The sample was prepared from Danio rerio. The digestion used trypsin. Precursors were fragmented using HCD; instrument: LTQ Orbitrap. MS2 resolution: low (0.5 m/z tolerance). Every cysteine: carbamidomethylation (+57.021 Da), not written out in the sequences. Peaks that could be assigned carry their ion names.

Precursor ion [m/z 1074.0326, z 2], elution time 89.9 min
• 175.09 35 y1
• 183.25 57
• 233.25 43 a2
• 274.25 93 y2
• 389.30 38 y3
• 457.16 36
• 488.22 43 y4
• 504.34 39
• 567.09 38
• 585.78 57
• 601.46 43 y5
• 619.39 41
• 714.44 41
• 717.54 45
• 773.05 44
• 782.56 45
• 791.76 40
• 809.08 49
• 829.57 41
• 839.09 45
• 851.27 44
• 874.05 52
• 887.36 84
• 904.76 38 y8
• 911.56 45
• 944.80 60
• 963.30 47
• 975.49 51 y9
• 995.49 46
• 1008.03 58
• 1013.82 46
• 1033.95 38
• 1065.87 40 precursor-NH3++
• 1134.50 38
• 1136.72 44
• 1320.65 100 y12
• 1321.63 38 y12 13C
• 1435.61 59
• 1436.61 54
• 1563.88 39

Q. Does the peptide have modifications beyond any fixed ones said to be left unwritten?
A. Nope.

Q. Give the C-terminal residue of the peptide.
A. Arginine (R).

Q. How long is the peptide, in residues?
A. Number of residues: 19.

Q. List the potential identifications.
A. FINPIQNGQCADSTLVDVR, 0.99

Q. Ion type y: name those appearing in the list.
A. y1, y2, y3, y4, y5, y8, y9 and y12.

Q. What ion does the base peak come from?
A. The peak at m/z 1320.65 is assigned to y12, which represents the last 12 residues (GQCADSTLVDVR), charge 1+.

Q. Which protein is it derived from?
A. DNA helicase (atrx, A0A8M9QKH6), residues 1374 to 1392.